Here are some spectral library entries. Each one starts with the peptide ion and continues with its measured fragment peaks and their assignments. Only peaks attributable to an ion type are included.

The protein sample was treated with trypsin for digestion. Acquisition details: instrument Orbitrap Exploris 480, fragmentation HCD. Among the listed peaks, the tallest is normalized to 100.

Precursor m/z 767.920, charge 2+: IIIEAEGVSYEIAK
1308.67|61 <y(12)>,
1195.59|59 <y(11)>,
1177.57|11 <y(11)-H2O>,
1066.54|68 <y(10)>,
995.50|40 <y(9)>,
866.46|48 <y(8)>,
710.37|35 <y(6)>,
623.34|8 <y(5)>,
469.30|9 <b(4)>,
460.28|7 <y(4)>,
443.21|7 <internal IEAE>,
427.26|14 <internal IIEA>,
356.22|9 <internal IIE>,
340.26|13 <b(3)>,
331.23|8 <y(3)>,
314.17|17 <internal IEA>,
243.13|37 <internal IE>,
227.18|100 <b(2)>,
218.15|13 <y(2)>,
215.14|19 <internal IE-CO>,
201.09|8 <internal EA>,
199.18|99 <a(2)>,
187.07|9 <internal EG>,
147.11|17 <y(1)>,
136.08|36 <immonium Y>,
130.09|7 <y(1)-NH3>,
129.10|20 <y(1)-H2O>,
102.05|11 <immonium E>
How sure: very strong